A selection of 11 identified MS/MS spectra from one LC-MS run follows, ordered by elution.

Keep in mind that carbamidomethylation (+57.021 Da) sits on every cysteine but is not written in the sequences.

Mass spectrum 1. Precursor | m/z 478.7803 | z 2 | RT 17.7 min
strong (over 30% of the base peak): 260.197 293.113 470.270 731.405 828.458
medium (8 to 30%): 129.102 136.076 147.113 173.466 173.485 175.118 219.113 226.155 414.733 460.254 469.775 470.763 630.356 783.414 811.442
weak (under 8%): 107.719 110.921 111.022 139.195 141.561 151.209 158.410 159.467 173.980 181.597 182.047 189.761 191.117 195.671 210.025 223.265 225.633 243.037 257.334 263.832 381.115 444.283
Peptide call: KPTGLGIDR
Confidence: 99%
Mods: none
Share of listed intensity explained: 45%
Backbone bonds with an ion: 5 of 8
Source protein: Hydroxymethylglutaryl-CoA synthase (hcs1, B6K6Z8)
Assigned peaks:
m/z 175.118: y1
m/z 226.155: b2
m/z 414.733: y8^2
m/z 460.254: y4
m/z 469.775: prec-18^2
m/z 470.270: prec-17^2
m/z 630.356: y6
m/z 731.405: y7
m/z 828.458: y8

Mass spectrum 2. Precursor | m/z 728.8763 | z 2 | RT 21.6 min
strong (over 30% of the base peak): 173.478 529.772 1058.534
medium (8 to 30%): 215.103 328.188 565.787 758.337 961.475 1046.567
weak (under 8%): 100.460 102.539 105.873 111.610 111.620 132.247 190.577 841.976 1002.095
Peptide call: DVLAPPSTCSKPGK
Confidence: 90%
Mods: only the fixed ones
Share of listed intensity explained: 65%
Backbone bonds with an ion: 4 of 13
Source protein: Fe-S cluster assembly protein dre2 (dre2, B6JVP0)
Assigned peaks:
m/z 215.103: b2
m/z 328.188: b3
m/z 529.772: y10^2
m/z 961.475: y9
m/z 1058.534: y10

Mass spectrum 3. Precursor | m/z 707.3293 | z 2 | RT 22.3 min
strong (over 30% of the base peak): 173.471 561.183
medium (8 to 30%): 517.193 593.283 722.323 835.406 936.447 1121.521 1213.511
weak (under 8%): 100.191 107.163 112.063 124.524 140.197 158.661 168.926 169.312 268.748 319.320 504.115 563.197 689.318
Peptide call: EYGQTIETDTTR
Confidence: 90%
Mods: none
Share of listed intensity explained: 24%
Backbone bonds with an ion: 5 of 11
Source protein: Aldehyde dehydrogenase (atd1, B6K520)
Assigned peaks:
m/z 593.283: y5
m/z 722.323: y6
m/z 835.406: y7
m/z 936.447: y8
m/z 1121.521: y10

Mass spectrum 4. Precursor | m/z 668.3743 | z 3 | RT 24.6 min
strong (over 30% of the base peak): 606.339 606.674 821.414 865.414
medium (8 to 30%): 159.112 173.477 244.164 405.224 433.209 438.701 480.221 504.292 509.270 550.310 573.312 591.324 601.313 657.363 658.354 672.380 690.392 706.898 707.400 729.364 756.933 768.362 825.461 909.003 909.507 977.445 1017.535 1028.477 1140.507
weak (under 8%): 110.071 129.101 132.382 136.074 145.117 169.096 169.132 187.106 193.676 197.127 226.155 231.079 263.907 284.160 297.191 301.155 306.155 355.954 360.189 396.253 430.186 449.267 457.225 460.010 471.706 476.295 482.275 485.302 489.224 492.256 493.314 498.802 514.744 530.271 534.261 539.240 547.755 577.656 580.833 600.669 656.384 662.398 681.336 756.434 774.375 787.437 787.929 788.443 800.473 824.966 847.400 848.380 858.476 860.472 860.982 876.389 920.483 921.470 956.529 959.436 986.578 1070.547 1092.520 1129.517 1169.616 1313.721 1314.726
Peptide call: SVPAHVVPAKPVYGATANPK
Confidence: 99%
Mods: none
Share of listed intensity explained: 59%
Backbone bonds with an ion: 14 of 19
Source protein: Ubiquitin-protein ligase E3 RBBP6 family protein (mpe1, B6K0V3)
Assigned peaks:
m/z 110.071: imm H
m/z 129.101: y1-18
m/z 136.074: imm Y
m/z 159.112: a2
m/z 169.096: b2-18
m/z 187.106: b2
m/z 226.155: y2-18
m/z 244.164: y2
m/z 284.160: b3
m/z 297.191: internal-PAK
m/z 306.155: internal-PAH
m/z 360.189: internal-PVY
m/z 405.224: internal-VPAH
m/z 492.256: b5
m/z 493.314: internal-PAKPV
m/z 504.292: internal-PAHVV
m/z 509.270: y10^2
m/z 573.312: y11^2
m/z 591.324: b6
m/z 606.339: y18^3
m/z 606.674: y18^3+i
m/z 657.363: y13^2
m/z 658.354: y7
m/z 662.398: a7
m/z 672.380: b7-18
m/z 690.392: b7
m/z 706.898: y14^2
m/z 707.400: y14^2+i
m/z 756.434: y15^2
m/z 756.933: y15^2+i
m/z 787.437: b8
m/z 787.929: b16^2
m/z 821.414: y8
m/z 824.966: y16^2
m/z 825.461: y16^2+i
m/z 858.476: b9
m/z 860.472: y17^2
m/z 909.003: y18^2
m/z 909.507: y18^2+i
m/z 920.483: y9
m/z 986.578: b10
m/z 1017.535: y10
m/z 1313.721: y13
m/z 1314.726: y13+i

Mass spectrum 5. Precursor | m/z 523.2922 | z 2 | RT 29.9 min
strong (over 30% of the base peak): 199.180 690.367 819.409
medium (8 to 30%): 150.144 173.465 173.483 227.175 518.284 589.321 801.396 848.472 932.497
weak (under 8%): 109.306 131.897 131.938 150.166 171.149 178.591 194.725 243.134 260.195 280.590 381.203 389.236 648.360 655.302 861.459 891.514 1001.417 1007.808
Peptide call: LLETAEELK
Confidence: 99%
Mods: none
Share of listed intensity explained: 66%
Backbone bonds with an ion: 7 of 8
Source protein: Vigilin (vgl1, B6K4Y1)
Assigned peaks:
m/z 199.180: a2
m/z 227.175: b2
m/z 243.134: internal-LE
m/z 260.195: y2
m/z 389.236: y3
m/z 518.284: y4
m/z 589.321: y5
m/z 690.367: y6
m/z 801.396: y7-18
m/z 819.409: y7
m/z 932.497: y8

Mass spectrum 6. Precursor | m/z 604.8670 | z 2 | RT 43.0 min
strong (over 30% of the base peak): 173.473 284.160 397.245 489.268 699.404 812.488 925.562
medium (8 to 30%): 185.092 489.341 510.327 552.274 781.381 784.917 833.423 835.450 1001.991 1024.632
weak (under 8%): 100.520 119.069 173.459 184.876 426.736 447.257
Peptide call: SPVILPIPGTSK
Confidence: 90%
Mods: none
Share of listed intensity explained: 60%
Backbone bonds with an ion: 5 of 11
Source protein: NADP-dependent oxidoreductase domain-containing protein (SJAG_00242, B6JV40)
Assigned peaks:
m/z 185.092: b2
m/z 284.160: b3
m/z 397.245: b4
m/z 489.268: y5
m/z 510.327: b5
m/z 699.404: y7
m/z 812.488: y8
m/z 1024.632: y10

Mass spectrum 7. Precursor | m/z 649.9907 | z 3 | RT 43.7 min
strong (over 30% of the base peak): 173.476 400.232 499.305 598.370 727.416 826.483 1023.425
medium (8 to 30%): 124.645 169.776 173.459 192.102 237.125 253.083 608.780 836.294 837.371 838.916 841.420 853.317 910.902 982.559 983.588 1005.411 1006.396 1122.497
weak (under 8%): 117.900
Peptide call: YNGM[Oxidation]NDAALGVVEVVPGAR
Confidence: 90%
Mods: oxidation on M4
Share of listed intensity explained: 65%
Backbone bonds with an ion: 8 of 18
Source protein: Uncharacterized protein (SJAG_03269, B6K3S8)
Assigned peaks:
m/z 400.232: y4
m/z 499.305: y5
m/z 598.370: y6
m/z 727.416: y7
m/z 826.483: y8
m/z 836.294: b8-17
m/z 853.317: b8
m/z 982.559: y10
m/z 1005.411: b10-18
m/z 1006.396: b10-17
m/z 1023.425: b10
m/z 1122.497: b11

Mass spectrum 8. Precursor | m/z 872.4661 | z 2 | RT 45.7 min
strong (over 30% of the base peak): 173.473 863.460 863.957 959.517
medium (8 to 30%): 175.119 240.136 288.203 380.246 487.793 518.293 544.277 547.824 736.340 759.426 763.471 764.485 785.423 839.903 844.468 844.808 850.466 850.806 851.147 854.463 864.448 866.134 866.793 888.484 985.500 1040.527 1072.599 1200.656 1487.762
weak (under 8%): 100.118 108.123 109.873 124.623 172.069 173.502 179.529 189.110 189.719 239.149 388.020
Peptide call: KQSAEQLAEQLTELR
Confidence: 99%
Mods: none
Share of listed intensity explained: 46%
Backbone bonds with an ion: 9 of 14
Source protein: 60S ribosomal protein L35 (rpl35, B6JWH3)
Assigned peaks:
m/z 175.119: y1
m/z 239.149: b2-18
m/z 240.136: b2-17
m/z 288.203: y2
m/z 518.293: y4
m/z 544.277: b5
m/z 759.426: y6
m/z 785.423: b7
m/z 863.460: prec-18^2
m/z 863.957: prec-17^2
m/z 888.484: y7
m/z 959.517: y8
m/z 985.500: b9
m/z 1072.599: y9
m/z 1200.656: y10
m/z 1487.762: y13

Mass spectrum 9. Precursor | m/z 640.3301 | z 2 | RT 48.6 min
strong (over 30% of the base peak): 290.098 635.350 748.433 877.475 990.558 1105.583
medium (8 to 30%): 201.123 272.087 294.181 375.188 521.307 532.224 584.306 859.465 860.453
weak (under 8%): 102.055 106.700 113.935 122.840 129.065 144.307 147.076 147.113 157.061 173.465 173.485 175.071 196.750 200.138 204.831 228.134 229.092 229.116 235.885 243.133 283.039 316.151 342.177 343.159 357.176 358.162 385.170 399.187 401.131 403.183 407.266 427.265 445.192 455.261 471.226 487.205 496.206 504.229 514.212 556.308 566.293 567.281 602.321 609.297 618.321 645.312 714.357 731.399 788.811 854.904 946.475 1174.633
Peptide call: SSDLEINNLFK
Confidence: 99%
Mods: none
Share of listed intensity explained: 85%
Backbone bonds with an ion: 9 of 10
Source protein: 19S proteasome regulatory subunit Rpn8 (rpn8, B6JWI6)
Assigned peaks:
m/z 102.055: imm E
m/z 147.076: a2
m/z 147.113: y1
m/z 157.061: b2-18
m/z 175.071: b2
m/z 200.138: internal-IN-28
m/z 201.123: internal-DL-28
m/z 228.134: internal-IN
m/z 229.092: internal-NN
m/z 229.116: internal-DL
m/z 243.133: internal-LE
m/z 272.087: b3-18
m/z 290.098: b3
m/z 294.181: y2
m/z 316.151: internal-SDL
m/z 342.177: internal-INN
m/z 357.176: internal-EIN
m/z 358.162: internal-DLE
m/z 375.188: a4
m/z 385.170: b4-18
m/z 403.183: b4
m/z 407.266: y3
m/z 445.192: internal-SDLE
m/z 455.261: internal-INNL
m/z 504.229: a5
m/z 514.212: b5-18
m/z 521.307: y4
m/z 532.224: b5
m/z 618.321: y5-17
m/z 635.350: y5
m/z 645.312: b6
m/z 748.433: y6
m/z 859.465: y7-18
m/z 860.453: y7-17
m/z 877.475: y7
m/z 990.558: y8
m/z 1105.583: y9

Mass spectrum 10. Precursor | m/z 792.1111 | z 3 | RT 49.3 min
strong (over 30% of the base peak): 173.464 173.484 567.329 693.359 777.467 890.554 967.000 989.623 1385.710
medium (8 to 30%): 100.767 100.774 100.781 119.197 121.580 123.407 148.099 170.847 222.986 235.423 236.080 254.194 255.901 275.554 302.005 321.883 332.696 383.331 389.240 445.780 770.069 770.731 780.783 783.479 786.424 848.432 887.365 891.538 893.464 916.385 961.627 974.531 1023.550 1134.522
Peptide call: RDPVVPLIVPTVNTEHFDVVK
Confidence: 90%
Mods: none
Share of listed intensity explained: 42%
Backbone bonds with an ion: 5 of 20
Source protein: Aspartate-semialdehyde dehydrogenase (hom2, B6JV33)
Assigned peaks:
m/z 332.696: b6^2
m/z 389.240: b7^2
m/z 445.780: b8^2
m/z 567.329: b5
m/z 693.359: y12^2
m/z 777.467: b7
m/z 890.554: b8
m/z 961.627: a9
m/z 989.623: b9
m/z 1385.710: y12

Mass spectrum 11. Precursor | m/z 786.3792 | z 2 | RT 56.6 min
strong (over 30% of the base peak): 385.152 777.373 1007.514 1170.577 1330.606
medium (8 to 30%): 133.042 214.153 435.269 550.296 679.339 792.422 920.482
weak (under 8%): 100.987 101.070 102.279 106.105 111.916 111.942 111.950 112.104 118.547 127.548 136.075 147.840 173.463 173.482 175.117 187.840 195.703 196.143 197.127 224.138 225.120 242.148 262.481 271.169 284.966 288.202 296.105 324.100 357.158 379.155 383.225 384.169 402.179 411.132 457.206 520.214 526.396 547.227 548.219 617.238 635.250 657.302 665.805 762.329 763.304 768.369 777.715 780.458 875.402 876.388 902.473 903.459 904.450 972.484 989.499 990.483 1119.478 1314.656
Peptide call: QLCYSQLEDFLR
Confidence: 99%
Mods: only the fixed ones
Share of listed intensity explained: 87%
Backbone bonds with an ion: 10 of 11
Source protein: RNA-binding protein (rmn1, B6K5G4)
Assigned peaks:
m/z 101.070: a1
m/z 133.042: imm C(cam)
m/z 136.075: imm Y
m/z 175.117: y1
m/z 214.153: a2
m/z 224.138: b2-18
m/z 225.120: b2-17
m/z 242.148: b2
m/z 288.202: y2
m/z 296.105: internal-CY-28
m/z 324.100: internal-CY
m/z 384.169: b3-18
m/z 385.152: b3-17
m/z 402.179: b3
m/z 411.132: internal-CYS
m/z 435.269: y3
m/z 547.227: b4-18
m/z 548.219: b4-17
m/z 550.296: y4
m/z 635.250: b5-17
m/z 665.805: y10^2
m/z 679.339: y5
m/z 763.304: b6-17
m/z 777.373: prec-18^2
m/z 792.422: y6
m/z 875.402: b7-18
m/z 876.388: b7-17
m/z 902.473: y7-18
m/z 903.459: y7-17
m/z 920.482: y7
m/z 989.499: y8-18
m/z 990.483: y8-17
m/z 1007.514: y8
m/z 1119.478: b9-18
m/z 1170.577: y9
m/z 1330.606: y10

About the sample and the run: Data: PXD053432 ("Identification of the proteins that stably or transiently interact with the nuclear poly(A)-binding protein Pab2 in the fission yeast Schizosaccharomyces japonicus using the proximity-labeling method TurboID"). The sample is from Schizosaccharomyces japonicus. Cells lysed in RIPA buffer; biotinylated proteins captured on streptavidin beads, trypsin-digested, desalted on SOLAµ plates; label-free nanoLC-MS/MS (Easy-nLC 1200, 60-min C18 gradient) on Orbitrap Fusion; MaxQuant search. Experimental condition: material: vegetative cells; genotype: Pab2-TurboID fusion; treatment: bait: Pab2-TurboID proximity labeling; extract: streptavidin enrichment of biotinylated proteins. Digestion enzyme: trypsin. MS2 spectra: HCD, acquired on Orbitrap Fusion.